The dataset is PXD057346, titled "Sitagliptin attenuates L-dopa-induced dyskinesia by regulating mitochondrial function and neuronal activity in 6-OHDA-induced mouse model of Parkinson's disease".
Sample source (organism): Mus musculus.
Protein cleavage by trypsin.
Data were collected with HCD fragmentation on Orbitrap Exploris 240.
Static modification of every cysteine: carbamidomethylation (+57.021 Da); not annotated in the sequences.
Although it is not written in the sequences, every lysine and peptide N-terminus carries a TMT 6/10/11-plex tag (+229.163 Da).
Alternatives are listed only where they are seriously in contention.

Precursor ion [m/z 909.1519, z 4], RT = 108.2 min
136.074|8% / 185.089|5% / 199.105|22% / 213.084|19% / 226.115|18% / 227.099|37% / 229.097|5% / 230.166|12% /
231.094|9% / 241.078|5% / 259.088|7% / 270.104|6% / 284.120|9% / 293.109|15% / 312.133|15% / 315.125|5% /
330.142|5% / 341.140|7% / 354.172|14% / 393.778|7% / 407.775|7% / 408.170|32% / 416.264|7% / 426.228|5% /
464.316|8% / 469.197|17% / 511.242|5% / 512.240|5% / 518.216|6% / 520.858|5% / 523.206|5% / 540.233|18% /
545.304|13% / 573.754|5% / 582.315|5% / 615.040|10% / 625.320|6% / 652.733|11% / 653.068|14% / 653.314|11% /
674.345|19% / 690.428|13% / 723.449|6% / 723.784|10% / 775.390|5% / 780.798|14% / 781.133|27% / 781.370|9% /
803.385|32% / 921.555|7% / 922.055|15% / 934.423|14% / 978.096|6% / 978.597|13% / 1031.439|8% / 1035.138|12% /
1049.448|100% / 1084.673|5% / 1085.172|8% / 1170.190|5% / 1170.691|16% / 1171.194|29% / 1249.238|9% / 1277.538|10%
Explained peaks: imm Y = 136.074 | cleaved tag = 230.166 | internal APD = 284.120 | y2-18 = 293.109 | internal PMT-18 = 312.133 | internal QDA = 315.125 | internal PMT = 330.142 | internal PDAG = 341.140 | internal PQQ = 354.172 | y3 = 408.170 | b2 = 416.264 | internal PQQD = 469.197 | internal PDAGLG = 511.242 | y4-18 = 518.216 | internal PQQDA = 540.233 | b3 = 545.304 | internal PQQDAI = 653.314 | b4 = 674.345 | a5 = 775.390 | b5 = 803.385 | b6 = 934.423 | b7-18 = 1031.439 | b7 = 1049.448 | b9 = 1277.538
Likeliest peptide: SVEEEMDPMTEEEAPDAGLGVPQQDAIQPEY
ID confidence: 90%
Next best: none
PTMs: only the fixed ones | Molecular formula: C151[13C]4H238N35[15N]O60S2 | Calculated monoisotopic mass: 3632.6225 Da | Backbone bonds with an ion: 8 of 30